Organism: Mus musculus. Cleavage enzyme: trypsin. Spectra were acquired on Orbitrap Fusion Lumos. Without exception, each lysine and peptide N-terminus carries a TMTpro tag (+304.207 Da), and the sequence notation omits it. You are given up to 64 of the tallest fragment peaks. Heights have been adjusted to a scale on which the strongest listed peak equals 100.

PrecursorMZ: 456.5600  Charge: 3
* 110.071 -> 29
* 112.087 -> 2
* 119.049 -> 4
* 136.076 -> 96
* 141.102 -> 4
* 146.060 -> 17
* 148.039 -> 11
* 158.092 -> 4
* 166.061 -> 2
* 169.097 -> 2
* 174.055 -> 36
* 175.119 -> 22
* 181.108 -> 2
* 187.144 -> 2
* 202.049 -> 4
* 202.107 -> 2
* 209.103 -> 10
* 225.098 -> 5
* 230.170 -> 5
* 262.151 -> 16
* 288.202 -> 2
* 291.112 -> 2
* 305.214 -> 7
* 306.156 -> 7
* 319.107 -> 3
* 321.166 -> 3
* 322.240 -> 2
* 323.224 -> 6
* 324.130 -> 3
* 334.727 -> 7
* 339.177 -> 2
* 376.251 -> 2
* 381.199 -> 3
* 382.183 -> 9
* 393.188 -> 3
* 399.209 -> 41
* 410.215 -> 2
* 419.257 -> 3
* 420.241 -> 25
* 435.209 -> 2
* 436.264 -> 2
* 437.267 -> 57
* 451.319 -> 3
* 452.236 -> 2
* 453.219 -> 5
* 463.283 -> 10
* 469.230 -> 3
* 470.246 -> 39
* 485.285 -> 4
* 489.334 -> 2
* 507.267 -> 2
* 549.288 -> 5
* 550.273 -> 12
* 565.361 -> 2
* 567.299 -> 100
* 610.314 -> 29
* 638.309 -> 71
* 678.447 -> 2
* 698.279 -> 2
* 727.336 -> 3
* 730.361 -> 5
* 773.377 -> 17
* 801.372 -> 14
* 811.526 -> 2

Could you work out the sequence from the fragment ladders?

Given a precursor m/z of 456.5600 and a charge of 3+, the neutral mass equals 1366.658 Da.

y ladder, read from the C-terminal end, beginning with water plus a proton (19.018):
y1 175.119: +156.101 = R
y2 262.151: +87.032 = S
y3 399.209: +137.058 = H
y4 470.246: +71.037 = A
y5 567.299: +97.053 = P
y6 730.361: +163.062 = Y
Whole peptide (MH+) minus the last y ion: 637.30 = maybe M(+15.99) + W, after taking off the terminal +304.21; order not shown

Reading the b ions from the N-terminus, with a proton (1.007) as the start:
b1 420.241: +419.234 = D with the terminal +304.21
b(n) 638.309: +218.068 = maybe A + M(+15.99), or M + S; order not shown
b(n) 801.372: +163.063 = Y

Combined: D<218.068>YPAHSR. These steps give only the mass of each gap.

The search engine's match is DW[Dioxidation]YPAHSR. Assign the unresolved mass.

218.068: W[Dioxidation], 218.069 by calculation
Peptide mass: 1366.659 Da (calculated).

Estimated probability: 0.90
Peak annotations: 110.071 is imm. H; 112.087 is imm. R-NH3; 136.076 is imm. Y; 141.102 is int. PA-CO; 158.092 is y1-NH3; 169.097 is int. PA; 175.119 is y1; 181.108 is int. AH-CO; 209.103 is int. AH; 225.098 is int. HS; 262.151 is y2; 305.214 is cleaved tag; 306.156 is int. PAH; 381.199 is y3-H2O; 382.183 is y3-NH3; 393.188 is int. PAHS; 399.209 is y3; 420.241 is b1; 452.236 is y4-H2O; 453.219 is y4-NH3; 470.246 is y4; 549.288 is y5-H2O; 550.273 is y5-NH3; 567.299 is y5; 610.314 is a2; 638.309 is b2; 730.361 is y6; 773.377 is a3; 801.372 is b3